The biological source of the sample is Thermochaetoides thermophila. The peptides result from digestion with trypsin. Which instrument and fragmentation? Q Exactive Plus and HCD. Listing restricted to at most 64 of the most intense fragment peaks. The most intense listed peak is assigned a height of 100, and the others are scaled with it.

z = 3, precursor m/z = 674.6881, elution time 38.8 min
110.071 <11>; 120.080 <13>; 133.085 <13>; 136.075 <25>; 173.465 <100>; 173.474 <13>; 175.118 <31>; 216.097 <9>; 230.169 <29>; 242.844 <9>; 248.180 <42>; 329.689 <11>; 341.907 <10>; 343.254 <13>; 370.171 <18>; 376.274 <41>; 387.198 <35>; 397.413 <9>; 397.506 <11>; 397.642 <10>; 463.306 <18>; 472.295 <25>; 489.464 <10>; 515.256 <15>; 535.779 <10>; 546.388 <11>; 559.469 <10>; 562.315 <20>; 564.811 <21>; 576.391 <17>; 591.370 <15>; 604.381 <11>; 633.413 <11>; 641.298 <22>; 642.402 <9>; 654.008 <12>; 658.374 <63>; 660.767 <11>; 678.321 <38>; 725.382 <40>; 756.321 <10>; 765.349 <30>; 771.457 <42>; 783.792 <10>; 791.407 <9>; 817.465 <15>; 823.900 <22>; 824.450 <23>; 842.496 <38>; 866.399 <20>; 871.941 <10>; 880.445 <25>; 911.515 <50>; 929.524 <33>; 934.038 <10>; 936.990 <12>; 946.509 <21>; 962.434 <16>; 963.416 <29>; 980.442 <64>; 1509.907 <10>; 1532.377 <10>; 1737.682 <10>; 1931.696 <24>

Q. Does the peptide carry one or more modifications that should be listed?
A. Yes, the peptide carries a TMT 6/10/11-plex tag on the N-terminus.

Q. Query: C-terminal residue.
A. Arginine, R.

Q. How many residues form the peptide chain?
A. It has 15 residues.

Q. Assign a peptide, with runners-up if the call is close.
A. (tmt)-IEWLASLNTSYQPDR (99%)

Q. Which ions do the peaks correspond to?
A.
136.075,imm Y
175.118,y1
216.097,int. NT
230.169,tag ion
343.254,b1
370.171,y3-NH3
387.198,y3
472.295,b2
515.256,y4
658.374,b3
678.321,y5
765.349,y6
771.457,b4
842.496,b5
866.399,y7
911.515,b6-H2O
929.524,b6
962.434,y8-H2O
963.416,y8-NH3
980.442,y8